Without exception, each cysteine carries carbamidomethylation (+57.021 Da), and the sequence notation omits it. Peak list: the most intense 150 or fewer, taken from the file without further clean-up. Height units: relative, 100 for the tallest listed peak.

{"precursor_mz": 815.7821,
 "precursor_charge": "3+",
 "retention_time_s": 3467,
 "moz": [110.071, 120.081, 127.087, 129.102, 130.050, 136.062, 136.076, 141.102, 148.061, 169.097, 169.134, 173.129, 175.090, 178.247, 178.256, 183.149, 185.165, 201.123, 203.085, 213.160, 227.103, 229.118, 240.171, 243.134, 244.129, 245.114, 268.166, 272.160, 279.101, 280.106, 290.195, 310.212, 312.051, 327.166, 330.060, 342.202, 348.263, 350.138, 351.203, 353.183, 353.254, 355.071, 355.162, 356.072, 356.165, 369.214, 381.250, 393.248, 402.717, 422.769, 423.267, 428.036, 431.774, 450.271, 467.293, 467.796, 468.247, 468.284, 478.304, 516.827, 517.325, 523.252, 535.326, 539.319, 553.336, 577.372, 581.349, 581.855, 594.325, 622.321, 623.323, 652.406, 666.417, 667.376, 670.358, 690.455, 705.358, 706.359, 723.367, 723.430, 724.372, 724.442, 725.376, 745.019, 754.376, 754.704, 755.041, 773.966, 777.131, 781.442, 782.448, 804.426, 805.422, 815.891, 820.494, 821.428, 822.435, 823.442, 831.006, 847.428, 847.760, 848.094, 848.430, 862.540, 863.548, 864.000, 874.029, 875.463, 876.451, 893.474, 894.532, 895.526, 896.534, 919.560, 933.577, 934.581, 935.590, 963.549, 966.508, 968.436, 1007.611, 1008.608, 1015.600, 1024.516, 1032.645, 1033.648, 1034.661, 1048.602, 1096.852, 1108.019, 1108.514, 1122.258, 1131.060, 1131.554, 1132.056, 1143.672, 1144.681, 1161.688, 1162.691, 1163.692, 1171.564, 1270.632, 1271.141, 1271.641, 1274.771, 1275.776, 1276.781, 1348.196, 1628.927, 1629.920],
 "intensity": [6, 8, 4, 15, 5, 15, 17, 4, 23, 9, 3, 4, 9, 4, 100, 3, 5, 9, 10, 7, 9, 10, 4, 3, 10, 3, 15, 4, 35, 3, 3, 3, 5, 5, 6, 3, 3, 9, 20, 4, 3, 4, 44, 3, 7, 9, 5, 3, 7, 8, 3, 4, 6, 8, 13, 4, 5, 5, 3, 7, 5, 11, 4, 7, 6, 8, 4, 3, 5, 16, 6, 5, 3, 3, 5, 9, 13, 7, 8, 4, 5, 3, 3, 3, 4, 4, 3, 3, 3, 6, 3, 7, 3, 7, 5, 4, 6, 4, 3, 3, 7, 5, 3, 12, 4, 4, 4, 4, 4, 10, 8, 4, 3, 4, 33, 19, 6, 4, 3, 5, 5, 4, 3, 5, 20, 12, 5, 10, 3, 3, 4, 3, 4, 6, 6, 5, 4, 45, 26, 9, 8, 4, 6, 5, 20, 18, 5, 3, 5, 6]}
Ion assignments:
148.06,y1 +E
279.10,y2 +M
350.14,y3 +A
1171.56,y11
268.17,b3 +LPG
381.25,b4 +L
478.30,b5 +P
690.46,b7 +LV
862.54,b9 +TA
933.58,b10 +A
1032.65,b11 +V
1161.69,b12 +E
1274.77,b13 +L
1628.93,b16 +PEQ
130.05,y1-H2O
1143.67,b12-H2O
183.15,a2
240.17,a3
353.25,a4
244.13,internal-TAA
272.16,internal-VTA
310.21,internal-PLV
342.20,internal-VEL
355.16,internal-PEQ
369.21,internal-PAVT
468.25,internal-LPEQ
468.28,internal-PAVTV
523.25,internal-PEQPA
539.32,internal-PAVTVA
553.34,internal-PLVTAA
577.37,internal-PGLPLV
622.32,internal-PEQPAV
280.11,y2 iso1
356.17,internal-PEQ iso1
623.32,internal-PEQPAV iso1
863.55,b9 iso1
934.58,b10 iso1
935.59,b10 iso2
1033.65,b11 iso1
1034.66,b11 iso2
1144.68,b12-H2O iso1
1162.69,b12 iso1
1163.69,b12 iso2
1275.78,b13 iso1
1276.78,b13 iso2
1629.92,b16 iso1
Best hit: LPGLPLVTAAVELPEQPAVTVAME
Posterior probability: 98%
Mods: none
Chemical formula: C111H185N25O34S
Bonds covered: 13 of 23
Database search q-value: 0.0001

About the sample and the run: This one is from Homo sapiens. HA/SBP-tagged ACAD10 affinity-purified from HepG2 lysate with anti-HA or streptavidin beads; S-Trap digestion with trypsin/LysC; nano-LC reversed-phase C18 gradient; Orbitrap Fusion Lumos DDA with HCD, Orbitrap MS1/MS2; Proteome Discoverer Sequest search. Experimental condition: material: cell lysate affinity pull-down; extract: anti-HA pull-down. Fragment spectra were generated by HCD and measured on Orbitrap Fusion Lumos.